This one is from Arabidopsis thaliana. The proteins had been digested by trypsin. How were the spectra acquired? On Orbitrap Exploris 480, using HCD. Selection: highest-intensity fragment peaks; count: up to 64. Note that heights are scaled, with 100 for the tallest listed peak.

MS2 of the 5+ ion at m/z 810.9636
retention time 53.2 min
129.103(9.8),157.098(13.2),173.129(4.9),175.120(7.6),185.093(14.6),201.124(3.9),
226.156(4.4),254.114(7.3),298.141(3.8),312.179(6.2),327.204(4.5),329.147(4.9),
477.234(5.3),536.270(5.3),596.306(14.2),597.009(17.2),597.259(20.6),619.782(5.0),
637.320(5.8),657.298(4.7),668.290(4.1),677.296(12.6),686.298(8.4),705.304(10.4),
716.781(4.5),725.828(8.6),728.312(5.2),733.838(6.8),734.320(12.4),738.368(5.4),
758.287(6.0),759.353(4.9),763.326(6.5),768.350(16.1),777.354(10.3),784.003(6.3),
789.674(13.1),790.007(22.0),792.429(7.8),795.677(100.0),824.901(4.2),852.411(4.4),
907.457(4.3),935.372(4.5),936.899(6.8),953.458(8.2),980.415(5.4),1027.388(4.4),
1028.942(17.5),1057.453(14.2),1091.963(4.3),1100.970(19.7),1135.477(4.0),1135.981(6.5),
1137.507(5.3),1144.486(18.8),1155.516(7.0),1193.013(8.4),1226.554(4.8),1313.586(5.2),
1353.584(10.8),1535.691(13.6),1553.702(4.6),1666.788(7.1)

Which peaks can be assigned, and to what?
175.120,y1
312.179,y2
536.270,y4
637.320,y5
738.368,y6
852.411,y7
953.458,y8
477.234,y8^2+
1155.516,y10
1226.554,y11
1313.586,y12
657.298,y12^2+
725.828,y13^2+
936.899,y17^2+
980.415,y18^2+
1028.942,y19^2+
686.298,y19^3+
1057.453,y20^2+
705.304,y20^3+
1100.970,y21^2+
734.320,y21^3+
1144.486,y22^2+
763.326,y22^3+
1193.013,y23^2+
795.677,y23^3+
226.156,b2
327.204,b3
596.306,b6
792.429,b8
907.457,b9
1137.507,b11
619.782,b12^2+
1353.584,b13
677.296,b13^2+
733.838,b14^2+
1553.702,b15
777.354,b15^2+
1666.788,b16
1091.963,y21-H2O^2+
1135.477,y22-H2O^2+
1135.981,y22-NH3^2+
668.290,b13-H2O^2+
1535.691,b15-H2O
768.350,b15-H2O^2+
157.098,int PS-CO
173.129,int LS-CO
185.093,int PS
201.124,int LS
329.147,int PSSG

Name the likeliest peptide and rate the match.
KPTPGDPVDDDTDLSIPSSGPSGSYDHSASDTNTTSHHR
P(correct): 0.99